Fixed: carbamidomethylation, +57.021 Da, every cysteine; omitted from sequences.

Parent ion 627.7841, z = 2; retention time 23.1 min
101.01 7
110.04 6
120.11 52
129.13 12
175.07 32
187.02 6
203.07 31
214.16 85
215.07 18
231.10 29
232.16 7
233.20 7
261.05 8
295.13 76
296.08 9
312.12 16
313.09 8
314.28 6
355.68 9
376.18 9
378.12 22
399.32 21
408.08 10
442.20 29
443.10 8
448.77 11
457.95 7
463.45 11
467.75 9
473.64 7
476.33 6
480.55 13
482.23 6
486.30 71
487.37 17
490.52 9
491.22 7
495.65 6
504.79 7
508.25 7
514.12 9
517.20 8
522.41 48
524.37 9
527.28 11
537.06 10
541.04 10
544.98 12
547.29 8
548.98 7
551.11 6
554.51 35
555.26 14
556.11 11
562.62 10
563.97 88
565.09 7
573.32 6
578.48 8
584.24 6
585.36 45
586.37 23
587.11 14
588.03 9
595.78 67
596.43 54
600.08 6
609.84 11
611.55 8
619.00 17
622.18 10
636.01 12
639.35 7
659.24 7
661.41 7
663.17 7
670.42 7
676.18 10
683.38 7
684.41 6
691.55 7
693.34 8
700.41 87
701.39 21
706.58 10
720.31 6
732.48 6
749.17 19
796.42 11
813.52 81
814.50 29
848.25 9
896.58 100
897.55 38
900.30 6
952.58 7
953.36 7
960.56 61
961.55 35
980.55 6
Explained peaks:
immonium H	110.04
y1	175.07
b2	295.13
y2	312.12
y3	399.32
b3	442.20
b3 13C	443.10
y4	486.30
y4 13C	487.37
a4	527.28
y9++	554.51
b4	555.26
y5	585.36
y5 13C	586.37
prec-H2O++	619.00
b5	670.42
y6-NH3	683.38
y6	700.41
y6 13C	701.39
y7-NH3	796.42
y7	813.52
y7 13C	814.50
y8	960.56
y8 13C	961.55
Top candidate: FM[Oxidation]M[Oxidation]LDVSSHR, probability 0.99
Mods: oxidation on M2 and oxidation on M3
Theoretical neutral mass: 1253.5533 Da
Backbone bonds with an ion: 9 of 9
Protein's organism: Toxoplasma gondii
Order taken from the database: none

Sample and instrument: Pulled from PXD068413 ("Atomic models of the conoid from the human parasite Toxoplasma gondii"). The sample analysed here came from Toxoplasma gondii. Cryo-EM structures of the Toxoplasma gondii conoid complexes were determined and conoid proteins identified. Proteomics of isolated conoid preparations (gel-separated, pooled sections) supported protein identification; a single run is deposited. Digestion was done with trypsin. The instrument used was Orbitrap Eclipse. Expect fragment mass errors of up to 0.5 m/z.